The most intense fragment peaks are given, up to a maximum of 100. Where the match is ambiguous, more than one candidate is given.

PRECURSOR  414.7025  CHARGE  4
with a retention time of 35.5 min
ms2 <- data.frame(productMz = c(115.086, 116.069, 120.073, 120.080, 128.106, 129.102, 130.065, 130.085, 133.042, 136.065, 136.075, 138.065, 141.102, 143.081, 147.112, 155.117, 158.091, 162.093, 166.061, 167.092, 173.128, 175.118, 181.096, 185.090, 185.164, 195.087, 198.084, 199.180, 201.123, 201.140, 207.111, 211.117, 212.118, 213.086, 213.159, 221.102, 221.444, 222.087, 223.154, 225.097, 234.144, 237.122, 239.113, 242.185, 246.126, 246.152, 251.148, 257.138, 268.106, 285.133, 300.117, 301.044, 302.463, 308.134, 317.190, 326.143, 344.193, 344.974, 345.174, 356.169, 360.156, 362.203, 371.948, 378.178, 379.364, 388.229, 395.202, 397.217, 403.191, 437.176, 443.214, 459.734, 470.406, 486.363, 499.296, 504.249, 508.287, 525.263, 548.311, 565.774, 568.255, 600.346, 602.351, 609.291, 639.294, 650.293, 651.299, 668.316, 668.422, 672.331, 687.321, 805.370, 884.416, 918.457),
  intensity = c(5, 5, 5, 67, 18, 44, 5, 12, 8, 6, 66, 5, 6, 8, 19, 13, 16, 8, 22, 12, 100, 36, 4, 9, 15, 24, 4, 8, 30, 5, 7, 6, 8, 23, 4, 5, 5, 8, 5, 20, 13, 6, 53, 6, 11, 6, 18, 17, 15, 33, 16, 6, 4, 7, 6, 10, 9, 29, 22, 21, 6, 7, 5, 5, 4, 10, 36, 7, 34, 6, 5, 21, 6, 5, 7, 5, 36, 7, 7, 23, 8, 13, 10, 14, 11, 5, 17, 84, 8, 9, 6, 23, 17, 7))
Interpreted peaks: 175.118 (y(1)); 395.202 (y(3)); 508.287 (y(4)); 668.316 (y(5)); 805.370 (y(6)); 403.191 (y(6)²⁺); 918.457 (y(7)); 459.734 (y(7)²⁺); 565.774 (y(9)²⁺); 609.291 (y(10)²⁺); 201.123 (b(2)); 158.091 (y(1)-NH3); 378.178 (y(3)-NH3); 173.128 (a(2)); 185.090 (internal-SP); 211.117 (internal-TH-CO); 213.086 (internal-PD); 221.102 (internal-TH-H2O); 223.154 (internal-LH-CO); 225.097 (internal-HS); 239.113 (internal-TH); 251.148 (internal-LH); 300.117 (internal-SPD); 308.134 (internal-THS-H2O); 326.143 (internal-THS); 437.176 (internal-HSPD); 133.042 (imm C(cam)); 136.075 (imm Y)
Shortlist:
- TVTHSPDLHC(+57.02)LGYR: 99%
Modifications: carbamidomethylation on C10 | Chemical formula: C71H110N22O22S | Precursor error: -4.6 ppm | Intensity explained: 49% | Bond coverage: 9 of 13 | Source protein: Putative Ribonuclease Z (NITMOv2_0470, A0A0K2G7H4) | Position in protein: 139-152 | Residues whose order the peaks leave open: T1-V2, T3-H4, P6-D7, G12-Y13
Further peaks fit a co-eluting peptide: AFHPDFYQSK [z=3] - 147.112 (y(1)); 234.144 (y(2)); 356.169 (b(3)); 362.203 (y(3)); 525.263 (y(4)); 672.331 (y(5)); 884.416 (y(7))

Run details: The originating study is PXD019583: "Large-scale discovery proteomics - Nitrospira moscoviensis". Organism of origin: Nitrospira moscoviensis. The sample: run type: fraction series; strain: M-1; genome: NZ_CP011801.1; material: cells; medium: NOB mineral salts medium with nitrite; setting: membrane bioreactor, steady state; extract: soluble protein fraction, high pH reversed-phase fractionated; fraction: high pH fraction 4. Proteolysis was carried out with trypsin. The instrument was Q Exactive.